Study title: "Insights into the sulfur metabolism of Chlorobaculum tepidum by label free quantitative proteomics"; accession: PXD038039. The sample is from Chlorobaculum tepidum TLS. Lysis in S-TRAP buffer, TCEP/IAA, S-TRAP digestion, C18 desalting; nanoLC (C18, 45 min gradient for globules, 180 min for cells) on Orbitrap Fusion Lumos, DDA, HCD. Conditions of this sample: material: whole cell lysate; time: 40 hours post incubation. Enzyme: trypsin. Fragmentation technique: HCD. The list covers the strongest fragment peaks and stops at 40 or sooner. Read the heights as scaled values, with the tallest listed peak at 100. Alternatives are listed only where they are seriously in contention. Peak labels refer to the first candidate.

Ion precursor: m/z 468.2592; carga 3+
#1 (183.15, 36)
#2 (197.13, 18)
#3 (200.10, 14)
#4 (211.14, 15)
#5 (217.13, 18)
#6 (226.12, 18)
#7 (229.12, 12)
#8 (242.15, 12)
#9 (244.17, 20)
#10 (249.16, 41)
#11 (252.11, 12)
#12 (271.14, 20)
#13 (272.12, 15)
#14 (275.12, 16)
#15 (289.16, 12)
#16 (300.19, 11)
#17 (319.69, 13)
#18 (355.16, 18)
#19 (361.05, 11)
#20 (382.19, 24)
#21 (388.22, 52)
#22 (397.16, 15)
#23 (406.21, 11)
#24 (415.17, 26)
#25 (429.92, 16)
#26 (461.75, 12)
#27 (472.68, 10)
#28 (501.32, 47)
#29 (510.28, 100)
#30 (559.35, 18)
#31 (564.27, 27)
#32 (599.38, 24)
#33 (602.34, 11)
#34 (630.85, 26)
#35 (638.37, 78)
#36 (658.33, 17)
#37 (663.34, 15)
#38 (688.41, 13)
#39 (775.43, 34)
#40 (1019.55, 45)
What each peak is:
289.16	y3 +GGR
501.32	y5 +LV
638.37	y6 +H
319.69	y6^2+
775.43	y7 +H
388.22	y7^2+
461.75	y8^2+ +F
1019.55	y9 +P
510.28	y9^2+
630.85	y12^2+ +AGI
271.14	b4
183.15	int(IP-CO)
200.10	int(AAG)
211.14	int(IP)
242.15	int(AGI)
275.12	int(HH)
382.19	int(PFH)
Best candidate: AAAGIPFHHLVGGR
Confidence: 95%
PTMs: none
Formula: C64H99N21O15
Precursor mass error: -5.1 ppm
Share of listed intensity explained: 58%
Cleavages seen: 8 of 13
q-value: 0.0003
Protein: Dihydroorotate dehydrogenase, electron transfer subunit (pyrDII, Q8KB48)
Precursor neutral mass: 1401.756 Da
Order not fixed by the main ion series: A3-G4, L10-V11, G12-R14